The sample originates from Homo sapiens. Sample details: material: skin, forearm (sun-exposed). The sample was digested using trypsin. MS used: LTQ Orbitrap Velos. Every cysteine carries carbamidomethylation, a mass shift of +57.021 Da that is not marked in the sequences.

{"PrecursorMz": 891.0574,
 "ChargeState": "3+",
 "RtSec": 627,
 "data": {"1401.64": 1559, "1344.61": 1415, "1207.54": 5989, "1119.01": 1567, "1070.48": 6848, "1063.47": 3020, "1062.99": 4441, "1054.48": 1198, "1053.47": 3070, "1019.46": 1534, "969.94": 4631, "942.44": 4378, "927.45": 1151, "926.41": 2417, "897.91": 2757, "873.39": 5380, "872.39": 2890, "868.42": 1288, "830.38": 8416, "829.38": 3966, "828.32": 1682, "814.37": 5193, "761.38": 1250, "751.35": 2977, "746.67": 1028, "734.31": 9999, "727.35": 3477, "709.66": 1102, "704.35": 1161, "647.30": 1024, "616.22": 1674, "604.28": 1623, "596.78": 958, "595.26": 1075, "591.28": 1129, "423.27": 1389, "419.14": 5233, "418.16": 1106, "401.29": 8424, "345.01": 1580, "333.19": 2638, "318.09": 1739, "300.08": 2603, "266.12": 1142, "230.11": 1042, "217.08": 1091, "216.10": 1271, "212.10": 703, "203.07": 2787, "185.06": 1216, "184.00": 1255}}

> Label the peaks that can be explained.
- 333.19: y3 +SAR
- 727.35: y6 +HQE
- 814.37: y7 +S
- 942.44: y8 +Q
- 1070.48: y9 +Q
- 1207.54: y10 +H
- 604.28: y10++
- 1344.61: y11 +H
- 1401.64: y12 +G
- 829.38: y15++ +GQA
- 897.91: y16++ +H
- 926.41: y17++ +G
- 969.94: y18++ +S
- 1019.46: y19++ +V
- 1062.99: y20++ +S
- 203.07: b2 +DS
- 318.09: b3 +D
- 419.14: b4 +T
- 1053.47: y9-NH3
- 1054.48: y20-NH3++
- 185.06: b2-H2O
- 300.08: b3-H2O
- 616.22: b6-H2O
- 212.10: internal-TQ-H2O
- 216.10: internal-QS
- 217.08: internal-DT
- 230.11: internal-TQ
- 266.12: internal-HQ

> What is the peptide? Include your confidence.
DSDTQSVSGHGQAGHHQQSHQESAR
Est. probability: 99%
Could also be: -

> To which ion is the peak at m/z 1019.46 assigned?
You are looking at y19++ at m/z 1019.46, which corresponds to the last 19 residues (VSGHGQAGHHQQSHQESAR), charge 2+.

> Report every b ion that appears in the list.
b2, b3 and b4.

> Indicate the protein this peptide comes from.
Filaggrin (FLG, P20930), residues 756 to 780.